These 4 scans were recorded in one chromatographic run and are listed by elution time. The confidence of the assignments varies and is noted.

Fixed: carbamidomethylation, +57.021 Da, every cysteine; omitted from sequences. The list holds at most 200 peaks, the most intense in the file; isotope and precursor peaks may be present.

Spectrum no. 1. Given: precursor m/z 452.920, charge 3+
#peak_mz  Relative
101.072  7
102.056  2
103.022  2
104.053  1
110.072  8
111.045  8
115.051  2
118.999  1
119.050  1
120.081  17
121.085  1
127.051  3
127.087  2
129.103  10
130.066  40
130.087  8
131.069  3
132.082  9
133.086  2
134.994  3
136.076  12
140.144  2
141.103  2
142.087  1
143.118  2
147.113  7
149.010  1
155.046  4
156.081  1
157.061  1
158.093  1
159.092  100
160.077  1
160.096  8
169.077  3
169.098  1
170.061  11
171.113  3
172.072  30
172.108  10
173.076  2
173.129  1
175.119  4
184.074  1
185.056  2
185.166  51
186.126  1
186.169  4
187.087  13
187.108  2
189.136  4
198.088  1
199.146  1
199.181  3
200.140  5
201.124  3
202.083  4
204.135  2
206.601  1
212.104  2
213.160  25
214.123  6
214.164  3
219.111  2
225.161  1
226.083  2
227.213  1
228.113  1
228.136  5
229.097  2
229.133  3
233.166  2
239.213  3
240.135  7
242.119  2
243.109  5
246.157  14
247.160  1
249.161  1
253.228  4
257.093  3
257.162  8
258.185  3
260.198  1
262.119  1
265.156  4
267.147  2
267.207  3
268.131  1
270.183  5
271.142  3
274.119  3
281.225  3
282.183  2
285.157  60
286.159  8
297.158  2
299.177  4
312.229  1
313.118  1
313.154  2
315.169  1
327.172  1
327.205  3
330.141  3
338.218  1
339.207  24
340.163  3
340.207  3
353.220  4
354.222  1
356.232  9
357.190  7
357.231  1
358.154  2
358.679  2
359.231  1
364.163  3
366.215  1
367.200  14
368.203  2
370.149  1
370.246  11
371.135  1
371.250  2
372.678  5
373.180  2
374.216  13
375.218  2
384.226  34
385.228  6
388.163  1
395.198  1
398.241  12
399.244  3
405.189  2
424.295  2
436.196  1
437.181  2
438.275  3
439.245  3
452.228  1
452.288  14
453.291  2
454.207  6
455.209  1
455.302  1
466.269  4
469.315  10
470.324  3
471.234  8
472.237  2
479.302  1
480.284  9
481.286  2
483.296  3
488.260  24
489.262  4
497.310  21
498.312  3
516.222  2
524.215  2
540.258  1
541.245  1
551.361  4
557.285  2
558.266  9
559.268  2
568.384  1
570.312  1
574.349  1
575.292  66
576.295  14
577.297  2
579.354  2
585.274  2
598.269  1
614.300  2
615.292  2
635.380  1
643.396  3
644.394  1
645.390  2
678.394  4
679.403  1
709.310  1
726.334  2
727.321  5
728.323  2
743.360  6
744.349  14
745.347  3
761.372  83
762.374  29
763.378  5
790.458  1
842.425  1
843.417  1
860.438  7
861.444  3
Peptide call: VIGNLVWSNQGR(me)
Conf.: strong
Other candidates: none
Intensity explained: 65% | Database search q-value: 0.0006 | Neutral mass: 1355.738 Da
Fragment annotation:
- 189.136: y(1) +R(me)
- 246.157: y(2) +G
- 374.216: y(3) +Q
- 488.260: y(4) +N
- 575.292: y(5) +S
- 761.372: y(6) +W
- 860.438: y(7) +V
- 213.160: b(2) +VI
- 270.183: b(3) +G
- 384.226: b(4) +N
- 497.310: b(5) +L
- 172.108: y(1)-NH3
- 229.133: y(2)-NH3
- 357.190: y(3)-NH3
- 471.234: y(4)-NH3
- 557.285: y(5)-H2O
- 558.266: y(5)-NH3
- 743.360: y(6)-H2O
- 744.349: y(6)-NH3
- 372.678: y(6)-NH3^2+
- 842.425: y(7)-H2O
- 843.417: y(7)-NH3
- 366.215: b(4)-H2O
- 367.200: b(4)-NH3
- 479.302: b(5)-H2O
- 480.284: b(5)-NH3
- 579.354: b(6)-NH3
- 185.166: a(2)
- 356.232: a(4)
- 469.315: a(5)
- 143.118: internal-IG-CO
- 171.113: internal-IG
- 172.072: internal-GN
- 184.074: internal-SN-H2O
- 200.140: internal-NL-CO
- 202.083: internal-SN
- 228.136: internal-NL
- 243.109: internal-NQ
- 274.119: internal-WS
- 285.157: internal-IGN
- 327.205: internal-NLV
- 330.141: internal-SNQ
- 370.149: internal-WSN-H2O
- 388.163: internal-WSN
- 398.241: internal-IGNL
- 399.244: internal-LVW
- 516.222: internal-WSNQ
- 101.072: imm(Q)
- 159.092: imm(W)
- 160.096: imm(W) isotope
- 173.076: internal-GN isotope
- 186.169: a(2) isotope
- 214.164: b(2) isotope
- 247.160: y(2) isotope
- 286.159: internal-IGN isotope
- 357.231: a(4) isotope
- 368.203: b(4)-NH3 isotope
- 373.180: y(6)-NH3^2+ isotope
- 375.218: y(3) isotope
- 385.228: b(4) isotope
- 472.237: y(4)-NH3 isotope
- 481.286: b(5)-NH3 isotope
- 489.262: y(4) isotope
- 498.312: b(5) isotope
- 559.268: y(5)-NH3 isotope
- 576.295: y(5) isotope
- 577.297: y(5) 2nd isotope
- 745.347: y(6)-NH3 isotope
- 762.374: y(6) isotope
- 763.378: y(6) 2nd isotope
- 861.444: y(7) isotope

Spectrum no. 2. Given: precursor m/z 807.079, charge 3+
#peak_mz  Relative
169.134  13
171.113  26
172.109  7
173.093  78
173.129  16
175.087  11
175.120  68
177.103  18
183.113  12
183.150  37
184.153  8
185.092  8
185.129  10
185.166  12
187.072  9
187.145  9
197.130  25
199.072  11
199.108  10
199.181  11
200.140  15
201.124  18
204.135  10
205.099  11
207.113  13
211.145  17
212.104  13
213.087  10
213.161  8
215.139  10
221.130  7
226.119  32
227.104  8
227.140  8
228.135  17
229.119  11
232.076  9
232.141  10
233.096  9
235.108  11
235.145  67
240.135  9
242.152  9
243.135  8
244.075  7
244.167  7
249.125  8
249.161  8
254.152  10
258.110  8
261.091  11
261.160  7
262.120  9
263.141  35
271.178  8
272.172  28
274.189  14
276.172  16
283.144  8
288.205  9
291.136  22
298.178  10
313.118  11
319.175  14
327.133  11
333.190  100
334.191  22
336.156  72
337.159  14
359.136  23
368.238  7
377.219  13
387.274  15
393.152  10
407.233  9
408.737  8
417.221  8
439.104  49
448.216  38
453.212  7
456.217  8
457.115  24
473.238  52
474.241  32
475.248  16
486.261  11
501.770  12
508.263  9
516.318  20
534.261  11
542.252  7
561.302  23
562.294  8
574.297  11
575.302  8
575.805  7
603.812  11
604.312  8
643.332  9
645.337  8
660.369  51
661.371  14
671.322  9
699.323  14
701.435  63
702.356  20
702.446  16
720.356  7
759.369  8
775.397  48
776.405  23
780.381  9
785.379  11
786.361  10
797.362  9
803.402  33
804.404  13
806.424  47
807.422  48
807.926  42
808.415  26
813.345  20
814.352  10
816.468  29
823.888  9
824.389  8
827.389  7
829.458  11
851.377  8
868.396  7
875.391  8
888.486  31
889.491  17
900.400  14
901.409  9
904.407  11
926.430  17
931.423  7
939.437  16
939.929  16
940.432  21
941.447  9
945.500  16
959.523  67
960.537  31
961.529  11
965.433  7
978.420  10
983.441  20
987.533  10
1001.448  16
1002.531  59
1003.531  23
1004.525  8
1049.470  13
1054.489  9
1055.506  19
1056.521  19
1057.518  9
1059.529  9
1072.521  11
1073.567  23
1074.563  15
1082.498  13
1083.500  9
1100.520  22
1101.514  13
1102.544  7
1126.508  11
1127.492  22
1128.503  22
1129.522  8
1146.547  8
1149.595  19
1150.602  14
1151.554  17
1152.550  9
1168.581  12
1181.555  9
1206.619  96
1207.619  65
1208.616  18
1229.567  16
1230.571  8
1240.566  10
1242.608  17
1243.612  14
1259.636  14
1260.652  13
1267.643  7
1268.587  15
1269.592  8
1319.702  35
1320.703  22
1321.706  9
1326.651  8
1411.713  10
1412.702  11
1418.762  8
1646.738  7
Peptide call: KFTMYNDTVIGFGEDGKE(me)VVR
Conf.: moderate
Other candidates: none
Neutral mass: 2418.215 Da
Fragment annotation:
- 175.120: y(1) +R
- 274.189: y(2) +V
- 516.318: y(4) +E(me)V
- 701.435: y(6) +GK
- 816.468: y(7) +D
- 408.737: y(7)^2+
- 945.500: y(8) +E
- 1002.531: y(9) +G
- 501.770: y(9)^2+
- 1149.595: y(10) +F
- 1206.619: y(11) +G
- 603.812: y(11)^2+
- 1319.702: y(12) +I
- 1418.762: y(13) +V
- 1072.521: y(19)^2+
- 276.172: b(2) +KF
- 377.219: b(3) +T
- 508.263: b(4) +M
- 671.322: b(5) +Y
- 785.379: b(6) +N
- 900.400: b(7) +D
- 1001.448: b(8) +T
- 1100.520: b(9) +V
- 983.441: b(8)-H2O
- 1082.498: b(9)-H2O
- 542.252: b(9)-NH3^2+
- 851.377: b(15)-NH3^2+
- 643.332: a(5)
- 262.120: internal-GFG
- 604.312: y(11)^2+ isotope
- 901.409: b(7) isotope
- 1003.531: y(9) isotope
- 1004.525: y(9) 2nd isotope
- 1083.500: b(9)-H2O isotope
- 1101.514: b(9) isotope
- 1150.602: y(10) isotope
- 1207.619: y(11) isotope
- 1208.616: y(11) 2nd isotope
- 1320.703: y(12) isotope
- 1321.706: y(12) 2nd isotope

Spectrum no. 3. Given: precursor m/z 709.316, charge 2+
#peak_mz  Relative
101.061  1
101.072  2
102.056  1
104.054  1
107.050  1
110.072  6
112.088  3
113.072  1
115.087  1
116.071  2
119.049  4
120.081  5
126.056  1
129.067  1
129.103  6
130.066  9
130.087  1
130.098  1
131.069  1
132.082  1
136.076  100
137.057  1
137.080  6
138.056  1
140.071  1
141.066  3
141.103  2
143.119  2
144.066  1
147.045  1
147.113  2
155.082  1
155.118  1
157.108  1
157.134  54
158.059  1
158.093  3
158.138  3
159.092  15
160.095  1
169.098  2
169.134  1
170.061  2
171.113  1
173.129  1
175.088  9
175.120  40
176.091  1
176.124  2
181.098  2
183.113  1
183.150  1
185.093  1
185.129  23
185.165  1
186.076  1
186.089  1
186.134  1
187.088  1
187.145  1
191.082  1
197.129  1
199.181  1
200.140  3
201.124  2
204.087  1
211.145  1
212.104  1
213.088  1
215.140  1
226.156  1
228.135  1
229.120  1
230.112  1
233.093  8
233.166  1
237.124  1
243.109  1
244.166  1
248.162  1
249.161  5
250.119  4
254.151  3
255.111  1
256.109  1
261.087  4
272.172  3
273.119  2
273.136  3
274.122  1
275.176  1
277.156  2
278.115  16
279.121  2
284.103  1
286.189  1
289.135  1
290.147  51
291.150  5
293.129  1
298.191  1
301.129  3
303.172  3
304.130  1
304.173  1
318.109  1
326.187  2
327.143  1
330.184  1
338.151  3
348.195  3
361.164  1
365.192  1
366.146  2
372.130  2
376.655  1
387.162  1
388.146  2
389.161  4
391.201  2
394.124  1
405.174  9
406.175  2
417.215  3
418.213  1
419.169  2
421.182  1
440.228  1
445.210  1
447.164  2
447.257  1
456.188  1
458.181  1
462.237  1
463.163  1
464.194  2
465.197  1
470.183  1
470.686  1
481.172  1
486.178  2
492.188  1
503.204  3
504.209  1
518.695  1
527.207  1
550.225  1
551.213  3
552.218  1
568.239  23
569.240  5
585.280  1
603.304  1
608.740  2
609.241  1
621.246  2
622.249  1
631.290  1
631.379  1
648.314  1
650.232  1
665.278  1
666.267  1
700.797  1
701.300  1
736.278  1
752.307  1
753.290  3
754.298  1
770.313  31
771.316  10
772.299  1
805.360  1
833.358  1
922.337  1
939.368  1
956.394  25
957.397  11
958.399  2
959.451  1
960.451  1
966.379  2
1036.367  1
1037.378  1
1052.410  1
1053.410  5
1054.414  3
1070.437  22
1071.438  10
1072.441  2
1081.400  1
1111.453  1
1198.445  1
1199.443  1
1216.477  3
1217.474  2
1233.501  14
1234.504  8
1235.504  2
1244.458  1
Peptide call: ALYNWW(ox)YDDR
Conf.: moderate
Other candidates: none
Neutral mass: 1416.617 Da
Fragment annotation:
- 175.120: y(1) +R
- 290.147: y(2) +D
- 405.174: y(3) +D
- 568.239: y(4) +Y
- 770.313: y(5) +W(ox)
- 956.394: y(6) +W
- 1070.437: y(7) +N
- 1233.501: y(8) +Y
- 185.129: b(2) +AL
- 348.195: b(3) +Y
- 462.237: b(4) +N
- 648.314: b(5) +W
- 157.108: y(1)-H2O
- 158.093: y(1)-NH3
- 273.119: y(2)-NH3
- 387.162: y(3)-H2O
- 388.146: y(3)-NH3
- 550.225: y(4)-H2O
- 551.213: y(4)-NH3
- 752.307: y(5)-H2O
- 753.290: y(5)-NH3
- 376.655: y(5)-H2O^2+
- 939.368: y(6)-NH3
- 470.183: y(6)-NH3^2+
- 1053.410: y(7)-NH3
- 527.207: y(7)-NH3^2+
- 1216.477: y(8)-NH3
- 608.740: y(8)-NH3^2+
- 665.278: y(9)-NH3^2+
- 330.184: b(3)-H2O
- 445.210: b(4)-NH3
- 631.290: b(5)-NH3
- 833.358: b(6)-NH3
- 1111.453: b(8)-NH3
- 157.134: a(2)
- 700.797: prec-NH3^2+
- 249.161: internal-LY-CO
- 250.119: internal-YN-CO
- 273.136: internal-NW-CO
- 277.156: internal-LY
- 278.115: internal-YN
- 301.129: internal-NW
- 338.151: internal-W(ox)Y-CO
- 366.146: internal-W(ox)Y
- 389.161: internal-WW(ox)
- 391.201: internal-LYN
- 394.124: internal-YDD
- 464.194: internal-YNW
- 481.172: internal-W(ox)YD
- 503.204: internal-NWW(ox)
- 666.267: internal-YNWW(ox)
- 112.088: imm(R-NH3)
- 136.076: imm(Y)
- 159.092: imm(W)
- 137.080: imm(Y) isotope
- 158.138: a(2) isotope
- 160.095: imm(W) isotope
- 176.124: y(1) isotope
- 274.122: y(2)-NH3 isotope
- 279.121: internal-YN isotope
- 291.150: y(2) isotope
- 406.175: y(3) isotope
- 465.197: internal-YNW isotope
- 470.686: y(6)-NH3^2+ isotope
- 504.209: internal-NWW(ox) isotope
- 552.218: y(4)-NH3 isotope
- 569.240: y(4) isotope
- 609.241: y(8)-NH3^2+ isotope
- 701.300: prec-NH3^2+ isotope
- 754.298: y(5)-NH3 isotope
- 771.316: y(5) isotope
- 957.397: y(6) isotope
- 958.399: y(6) 2nd isotope
- 1054.414: y(7)-NH3 isotope
- 1071.438: y(7) isotope
- 1072.441: y(7) 2nd isotope
- 1217.474: y(8)-NH3 isotope
- 1234.504: y(8) isotope
- 1235.504: y(8) 2nd isotope

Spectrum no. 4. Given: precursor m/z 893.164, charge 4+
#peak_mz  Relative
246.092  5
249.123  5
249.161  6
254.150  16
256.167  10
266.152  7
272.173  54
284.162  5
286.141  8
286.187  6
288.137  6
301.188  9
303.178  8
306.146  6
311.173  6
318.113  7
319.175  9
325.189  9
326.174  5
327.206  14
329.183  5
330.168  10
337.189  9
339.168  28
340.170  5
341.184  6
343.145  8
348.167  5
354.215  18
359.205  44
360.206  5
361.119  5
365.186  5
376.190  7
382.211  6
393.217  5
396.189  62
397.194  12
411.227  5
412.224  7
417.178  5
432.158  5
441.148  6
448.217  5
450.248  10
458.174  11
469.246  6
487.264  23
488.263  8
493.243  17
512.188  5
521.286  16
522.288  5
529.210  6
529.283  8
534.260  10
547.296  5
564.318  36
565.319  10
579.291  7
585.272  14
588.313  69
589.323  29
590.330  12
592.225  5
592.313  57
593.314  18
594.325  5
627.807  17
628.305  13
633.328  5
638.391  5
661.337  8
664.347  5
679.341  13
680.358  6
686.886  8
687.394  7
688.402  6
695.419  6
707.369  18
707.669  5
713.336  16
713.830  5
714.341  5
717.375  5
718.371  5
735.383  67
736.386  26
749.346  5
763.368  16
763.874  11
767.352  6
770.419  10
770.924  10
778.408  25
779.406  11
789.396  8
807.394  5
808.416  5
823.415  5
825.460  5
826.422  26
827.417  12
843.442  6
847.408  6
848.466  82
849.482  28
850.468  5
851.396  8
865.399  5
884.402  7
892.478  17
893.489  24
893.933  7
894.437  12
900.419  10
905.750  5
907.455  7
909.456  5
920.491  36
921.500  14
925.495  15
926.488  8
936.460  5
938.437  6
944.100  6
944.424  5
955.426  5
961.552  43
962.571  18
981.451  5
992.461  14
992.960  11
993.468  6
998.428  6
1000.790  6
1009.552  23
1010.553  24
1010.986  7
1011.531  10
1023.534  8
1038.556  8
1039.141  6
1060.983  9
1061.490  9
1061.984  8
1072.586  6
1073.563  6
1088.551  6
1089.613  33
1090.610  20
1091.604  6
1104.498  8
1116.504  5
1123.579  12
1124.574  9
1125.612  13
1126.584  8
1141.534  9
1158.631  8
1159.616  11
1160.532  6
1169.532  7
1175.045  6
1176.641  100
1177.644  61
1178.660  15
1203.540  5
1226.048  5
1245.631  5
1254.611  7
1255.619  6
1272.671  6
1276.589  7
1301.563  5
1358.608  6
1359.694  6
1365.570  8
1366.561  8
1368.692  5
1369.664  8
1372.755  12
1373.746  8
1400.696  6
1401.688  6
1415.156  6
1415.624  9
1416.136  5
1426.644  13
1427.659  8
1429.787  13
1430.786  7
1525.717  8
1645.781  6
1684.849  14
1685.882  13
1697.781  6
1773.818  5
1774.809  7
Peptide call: LPNMDAVDYTLESHGQTGDVGDLD(-h2o)HEAWAFAGR
Conf.: very weak
Other candidates: none
Neutral mass: 3568.627 Da
Fragment annotation:
- 303.178: y(3) +AGR
- 450.248: y(4) +F
- 521.286: y(5) +A
- 707.369: y(6) +W
- 778.408: y(7) +A
- 907.455: y(8) +E
- 1141.534: y(10) +D(-h2o)H
- 1254.611: y(11) +L
- 627.807: y(11)^2+
- 1426.644: y(13) +GD
- 1525.717: y(14) +V
- 763.368: y(14)^2+
- 1697.781: y(16) +GD
- 992.461: y(19)^2+ +GQT
- 1060.983: y(20)^2+ +H
- 707.669: y(20)^3+
- 1104.498: y(21)^2+ +S
- 1415.156: y(26)^2+
- 325.189: b(3) +LPN
- 955.426: y(18)-NH3^2+
- 1160.532: y(22)-NH3^2+
- 522.288: y(5) isotope
- 628.305: y(11)^2+ isotope
- 763.874: y(14)^2+ isotope
- 779.406: y(7) isotope
- 992.960: y(19)^2+ isotope
- 993.468: y(19)^2+ 2nd isotope
- 1061.490: y(20)^2+ isotope
- 1061.984: y(20)^2+ 2nd isotope
- 1255.619: y(11) isotope
- 1427.659: y(13) isotope

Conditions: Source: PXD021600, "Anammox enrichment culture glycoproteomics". The study covers Candidatus Kuenenia stuttgartensis and Candidatus Brocadia sapporoensis. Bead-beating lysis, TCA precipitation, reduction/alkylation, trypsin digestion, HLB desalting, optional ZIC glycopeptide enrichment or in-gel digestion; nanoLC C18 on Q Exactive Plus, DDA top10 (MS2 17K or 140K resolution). Sample conditions: material: enrichment culture biomass. The enzyme used for digestion was trypsin. Note that fragmentation was by HCD.